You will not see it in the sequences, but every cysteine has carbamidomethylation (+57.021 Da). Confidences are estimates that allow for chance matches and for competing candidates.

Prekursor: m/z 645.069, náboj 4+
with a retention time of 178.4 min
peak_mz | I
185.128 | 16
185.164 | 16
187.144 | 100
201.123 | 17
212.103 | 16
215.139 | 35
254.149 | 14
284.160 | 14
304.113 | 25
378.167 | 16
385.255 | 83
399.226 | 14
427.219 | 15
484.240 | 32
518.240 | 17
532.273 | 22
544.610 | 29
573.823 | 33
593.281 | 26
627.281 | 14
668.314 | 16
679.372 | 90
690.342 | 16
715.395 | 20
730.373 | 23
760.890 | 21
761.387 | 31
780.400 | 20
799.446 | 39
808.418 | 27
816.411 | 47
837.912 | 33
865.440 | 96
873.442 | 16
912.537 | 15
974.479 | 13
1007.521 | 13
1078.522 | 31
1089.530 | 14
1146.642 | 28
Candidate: TISTDISNADSDPNPHIWLDPIR (fairly confident, 90%)
Modifications: none | Monoisotopic mass: 2576.2507 Da | Matched intensity: 49% | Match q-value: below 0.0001 | Observed mass: 2576.247 Da | Residues whose order the peaks leave open: T1-I2, S3-D5, I6-A9, S11-D12, P13-N14, P15-H16, W18-D20, P21-R23
Assignments:
187.14  a2
201.12  IS internal
212.10  PN internal
215.14  b2
284.16  b3-H2O
304.11  STD internal
385.26  y3
518.24  b5
573.82  y9++
679.37  y11++
780.40  y13++
799.45  y6
837.91  y14++
912.54  y7
1146.64  y9

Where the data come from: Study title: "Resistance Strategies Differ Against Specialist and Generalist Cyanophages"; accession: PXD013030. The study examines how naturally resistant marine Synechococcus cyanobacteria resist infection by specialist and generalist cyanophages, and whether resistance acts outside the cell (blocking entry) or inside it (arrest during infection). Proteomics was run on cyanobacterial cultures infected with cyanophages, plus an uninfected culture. The sample: organism: Synechococcus; treatment: cyanophage infection. The digest was prepared with trypsin. Precursors were fragmented using HCD; instrument: Q Exactive.